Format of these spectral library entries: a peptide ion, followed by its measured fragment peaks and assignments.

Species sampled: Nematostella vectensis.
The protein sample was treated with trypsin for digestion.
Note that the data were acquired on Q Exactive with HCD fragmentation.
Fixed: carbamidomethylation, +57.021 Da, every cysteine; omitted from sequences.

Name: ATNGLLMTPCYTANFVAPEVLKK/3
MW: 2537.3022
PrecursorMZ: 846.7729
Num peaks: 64
183.15 10
216.10 9 internal TN
242.15 12
242.19 8 internal LK
245.13 8 internal LM
248.14 8
258.09 20 internal PC
273.12 9 internal TNG
275.21 9 y2
285.16 30 internal NGL
313.19 20
326.17 9 internal PEV
341.18 14
344.16 34 b4
356.19 15
388.29 9 y3
389.18 8
398.24 8 internal NGLL
412.22 18
421.15 16 internal PCY
422.20 12
429.25 28 a5
439.23 8 b5-H2O
440.21 10 b5-NH3
445.17 10
457.24 15 b5
504.19 11
522.20 11 internal TPCY
552.31 12 b6-H2O
553.30 11 b6-NH3
697.35 9
707.28 13 internal PCYTAN
713.46 71 y6
714.47 16
784.50 54 y7
785.51 17
837.43 8
837.91 18
838.42 19
844.42 9
860.44 15 y15-NH3(2+)
868.95 100 y15(2+)
880.51 39
883.56 35 y8
910.97 12 y16-NH3(2+)
919.48 39 y16(2+)
957.50 10
976.50 10
985.00 24 y17(2+)
1006.58 9
1030.63 20 y9
1041.55 29 y18(2+)
1096.59 10
1107.65 8
1117.54 14
1144.67 29 y10
1157.64 9
1215.71 22 y11
1238.68 12
1265.69 13
1316.76 26 y12
1479.82 13 y13
1480.85 7
1736.89 25 y15
Confidence: very strong

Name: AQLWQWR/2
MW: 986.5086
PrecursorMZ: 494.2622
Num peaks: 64
70.07 18
72.08 25
73.19 22
75.04 2
84.05 7 Imm-Q-NH3
84.08 10
86.10 64 Imm-L/I
89.07 65
97.94 4
101.07 6 Imm-Q
102.06 3
110.07 8
120.08 76
129.10 15
130.09 3
136.08 42
141.10 5
147.11 6
155.08 3
157.13 5
158.09 5 y1-NH3
159.09 12 Imm-W
162.06 2
166.05 17
172.11 6 a2
173.13 3
175.12 25 y1
183.08 55 b2-NH3
185.13 2
187.09 3
197.13 3
200.10 100 b2
217.10 6
219.15 28
235.11 7
247.14 11
249.16 23
263.10 10
272.18 2 internal LW-CO
296.16 2 b3-NH3
300.17 7 internal LW
313.19 11 b3
315.14 2 internal WQ
331.18 7
344.17 2 y2-NH3
361.20 19 y2
362.20 3
428.23 3
449.74 11
463.23 2
471.24 2 y3-H2O
477.24 3
489.26 23 y3
501.31 5
539.26 2
563.29 2
630.35 12
675.34 47 y4
709.37 2
710.37 5
724.39 6
743.44 18
788.42 65 y5
899.45 6 y6-NH3
Confidence: very strong

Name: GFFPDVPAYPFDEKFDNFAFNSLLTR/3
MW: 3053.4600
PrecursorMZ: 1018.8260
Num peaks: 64
213.09 44
215.14 10
228.13 12
260.14 25
288.13 18
312.15 24 internal PDV
332.16 11 internal PAY
360.15 12 internal FPD
360.20 23
403.16 15
431.23 11 internal VPAY
445.19 11
464.29 6
475.23 30
520.28 6
588.31 31
619.35 11
635.32 12 a6
643.30 11
663.31 11 b6
703.41 9 y6
716.37 48
724.43 11
730.33 9
829.45 61
850.47 9 y7
853.48 10
921.52 13 y8
928.47 15
942.54 80
942.99 9
966.54 11
982.49 9 y16(2+)
1031.01 42 y17(2+)
1041.56 20
1055.62 20
1056.60 15
1081.59 37
1112.54 12 y18(2+)
1113.04 18 y18(2+) M+1
1148.55 9
1154.64 13
1169.66 30
1182.62 12 y10
1188.07 12 y20-NH3(2+)
1196.58 100 y20(2+)
1210.58 9
1240.70 11
1246.62 10
1268.68 6
1297.66 16 y11
1303.64 9 y22(2+)
1309.69 9
1352.17 21 y23(2+)
1352.67 43 y23(2+) M+1
1368.71 32
1370.74 10
1381.76 5
1444.73 10 y12
1445.73 12 y12 M+1
1570.81 14
1572.82 15 y13
1671.87 9
2060.99 12 y17
Confidence: very strong